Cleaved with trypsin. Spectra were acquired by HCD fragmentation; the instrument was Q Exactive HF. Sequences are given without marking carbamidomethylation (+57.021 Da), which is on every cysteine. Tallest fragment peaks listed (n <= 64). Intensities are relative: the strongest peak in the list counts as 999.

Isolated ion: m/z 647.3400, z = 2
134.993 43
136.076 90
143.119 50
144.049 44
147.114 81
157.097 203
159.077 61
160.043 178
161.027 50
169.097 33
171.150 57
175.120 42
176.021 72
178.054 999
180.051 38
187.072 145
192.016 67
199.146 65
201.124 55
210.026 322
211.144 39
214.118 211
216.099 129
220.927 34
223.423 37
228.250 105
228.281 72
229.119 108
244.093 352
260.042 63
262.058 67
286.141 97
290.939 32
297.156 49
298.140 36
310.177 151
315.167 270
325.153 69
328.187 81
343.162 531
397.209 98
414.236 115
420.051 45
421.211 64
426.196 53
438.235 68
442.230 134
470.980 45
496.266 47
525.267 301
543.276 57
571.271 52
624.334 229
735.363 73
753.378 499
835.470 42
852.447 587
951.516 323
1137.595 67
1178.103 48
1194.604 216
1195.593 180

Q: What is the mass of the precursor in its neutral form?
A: First m/z − 1.00728, then × 2: 1292.665 Da.

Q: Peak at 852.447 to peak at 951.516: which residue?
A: Taking the difference yields 99.069, in agreement with valine (V), residue mass 99.068.

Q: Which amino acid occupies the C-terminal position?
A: Lysine, written K.

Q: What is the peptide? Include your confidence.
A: VGGQ(+0.98)VVEVSQYK
Confidence in the match: confident, 99%

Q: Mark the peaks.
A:
- 136.076: Imm-Y
- 147.114: y1
- 157.097: b2
- 159.077: internal-GQ(+0.98)-CO
- 171.150: internal-VV-CO
- 187.072: internal-GQ(+0.98)
- 199.146: internal-VV
- 201.124: internal-Q(+0.98)V-CO
- 214.118: b3
- 216.099: internal-SQ
- 229.119: internal-Q(+0.98)V
- 244.093: internal-GGQ(+0.98)
- 286.141: internal-GQ(+0.98)V
- 310.177: y2
- 315.167: a4
- 325.153: b4-H2O
- 328.187: internal-Q(+0.98)VV
- 343.162: b4
- 414.236: a5
- 421.211: y3-NH3
- 438.235: y3
- 442.230: b5
- 525.267: y4
- 624.334: y5
- 735.363: y6-H2O
- 753.378: y6
- 852.447: y7
- 951.516: y8
- 1194.604: y11

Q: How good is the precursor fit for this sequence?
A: Calculated m/z 647.3379 implies an error of +3.3 ppm.